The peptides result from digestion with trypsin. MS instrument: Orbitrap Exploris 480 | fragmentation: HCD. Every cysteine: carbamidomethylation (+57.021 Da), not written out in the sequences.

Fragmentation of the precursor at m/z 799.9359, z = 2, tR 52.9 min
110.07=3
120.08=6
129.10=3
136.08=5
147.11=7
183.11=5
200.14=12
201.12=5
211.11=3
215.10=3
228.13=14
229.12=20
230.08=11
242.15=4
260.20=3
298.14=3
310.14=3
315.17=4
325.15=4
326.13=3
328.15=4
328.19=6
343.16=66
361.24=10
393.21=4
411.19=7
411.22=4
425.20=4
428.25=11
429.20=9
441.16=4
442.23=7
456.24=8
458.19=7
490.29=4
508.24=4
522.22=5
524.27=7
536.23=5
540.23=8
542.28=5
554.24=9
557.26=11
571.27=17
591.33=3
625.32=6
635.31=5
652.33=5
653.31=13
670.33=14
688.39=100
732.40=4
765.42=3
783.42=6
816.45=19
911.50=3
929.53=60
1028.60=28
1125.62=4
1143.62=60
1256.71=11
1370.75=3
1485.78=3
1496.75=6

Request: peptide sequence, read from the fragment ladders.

Precursor m/z 799.9359 at 2+ works out to 1597.857 Da neutral mass.

y series, C-terminal residue first, counted from water plus a proton (19.018):
y1 147.11: +128.09 = K
y2 260.20: +113.09 = L/I
y3 361.24: +101.04 = T
y4 490.29: +129.05 = E
y5 591.33: +101.04 = T
y6 688.39: +97.06 = P
y7 816.45: +128.06 = Q
y8 929.53: +113.08 = L/I
y9 1028.60: +99.07 = V
y10 1143.62: +115.02 = D
y11 1256.71: +113.09 = L/I
y12 1370.75: +114.04 = N
y13 1485.78: +115.03 = D
Last y ion to MH+: 113.08 = L/I

b series (read from the N-terminus; start 1.007, a proton):
b2 229.12: +228.11 = a gap that fits D + L/I, or E + V, or M + P (order open)
b3 343.16: +114.04 = N
b4 456.24: +113.08 = L/I
b5 571.27: +115.03 = D
b7 783.42: +212.15 = a gap that fits L/I + V (order open)

This spectrum was matched to LDNLDVLQPTETIK, which has a computed mass of 1597.856 Da. The steps do not tell L from I, so the letters chosen there are not shown by the ladders.

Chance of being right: 99%
Explained peaks: y1-H2O = 129.10; y1 = 147.11; internal-NL-CO = 200.14; a2 = 201.12; b2-H2O = 211.11; internal-DV = 215.10; internal-NL = 228.13; b2 = 229.12; internal-DN = 230.08; internal-LQ = 242.15; y2 = 260.20; internal-PTE-H2O = 310.14; a3 = 315.17; b3-H2O = 325.15; b3-NH3 = 326.13; internal-PTE = 328.15; internal-LDV = 328.19; b3 = 343.16; y3 = 361.24; a4 = 428.25; internal-PTET = 429.20; internal-NLDV = 442.23; b4 = 456.24; internal-DNLD = 458.19; y4 = 490.29; internal-PTETI = 542.28; b5-NH3 = 554.24; b5 = 571.27; y5 = 591.33; b6-H2O = 652.33; b6-NH3 = 653.31; y6 = 688.39; b7-H2O = 765.42; b7 = 783.42; y7 = 816.45; y8 = 929.53; y9 = 1028.60; y10-H2O = 1125.62; y10 = 1143.62; y11 = 1256.71; y12 = 1370.75; y13 = 1485.78